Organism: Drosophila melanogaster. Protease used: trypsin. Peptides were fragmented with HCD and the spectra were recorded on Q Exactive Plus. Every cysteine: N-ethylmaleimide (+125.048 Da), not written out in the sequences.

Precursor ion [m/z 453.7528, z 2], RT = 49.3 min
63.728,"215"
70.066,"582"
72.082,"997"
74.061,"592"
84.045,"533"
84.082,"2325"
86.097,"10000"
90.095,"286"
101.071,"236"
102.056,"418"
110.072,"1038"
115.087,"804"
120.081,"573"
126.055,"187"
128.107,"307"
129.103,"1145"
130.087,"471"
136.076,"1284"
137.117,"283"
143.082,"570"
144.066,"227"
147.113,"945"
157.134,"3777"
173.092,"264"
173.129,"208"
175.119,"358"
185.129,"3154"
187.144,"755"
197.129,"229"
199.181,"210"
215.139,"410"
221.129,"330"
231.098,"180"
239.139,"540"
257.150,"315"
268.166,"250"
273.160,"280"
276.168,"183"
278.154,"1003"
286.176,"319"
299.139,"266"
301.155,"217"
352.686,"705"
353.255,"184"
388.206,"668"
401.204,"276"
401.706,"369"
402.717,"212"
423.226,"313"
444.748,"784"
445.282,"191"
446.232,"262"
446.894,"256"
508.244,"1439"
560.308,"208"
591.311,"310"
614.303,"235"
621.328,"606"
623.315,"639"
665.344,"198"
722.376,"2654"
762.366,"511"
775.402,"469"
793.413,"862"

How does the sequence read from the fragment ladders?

Precursor (2+) at m/z 453.7528: neutral mass 905.491 Da.

Stepping through the y ions from the C-terminus, beginning from water plus a proton (19.018):
y1 147.113: +128.095 = K
y2 278.154: +131.041 = M
y4 508.244: +230.090 = tentatively E + T, or M + V, order unknown
y5 621.328: +113.084 = L/I
y6 722.376: +101.048 = T
y7 793.413: +71.037 = A
Between the last y ion and the whole peptide (MH+): 113.09 = L/I

b series read N-terminus first; origin at a proton (1.007):
b2 185.129: +184.122 = tentatively A + L/I, order unknown
b3 286.176: +101.047 = T

That gives LATL[230.090]MK; these steps do not settle the rest. Each L may be isoleucine.

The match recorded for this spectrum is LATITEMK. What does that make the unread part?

230.090: TE, 230.090 by calculation
Its calculated mass is 905.489 Da, and the precursor gives 905.491.

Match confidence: 99%
Peaks accounted for: 147.113 -> y1 +K; 278.154 -> y2 +M; 508.244 -> y4 +TE; 621.328 -> y5 +I; 722.376 -> y6 +T; 793.413 -> y7 +A; 185.129 -> b2 +LA; 286.176 -> b3 +T; 129.103 -> y1-H2O; 130.087 -> y1-NH3; 352.686 -> y6-H2O²⁺; 775.402 -> y7-H2O; 388.206 -> y7-H2O²⁺; 268.166 -> b3-H2O; 157.134 -> a2; 444.748 -> parent-H2O²⁺; 173.092 -> int(AT); 187.144 -> int(TI-CO); 197.129 -> int(TI-H2O); 215.139 -> int(TI); 231.098 -> int(TE); 74.061 -> Imm-T; 84.045 -> Imm-E-H2O; 84.082 -> Imm-K-NH3; 86.097 -> Imm-L/I; 102.056 -> Imm-E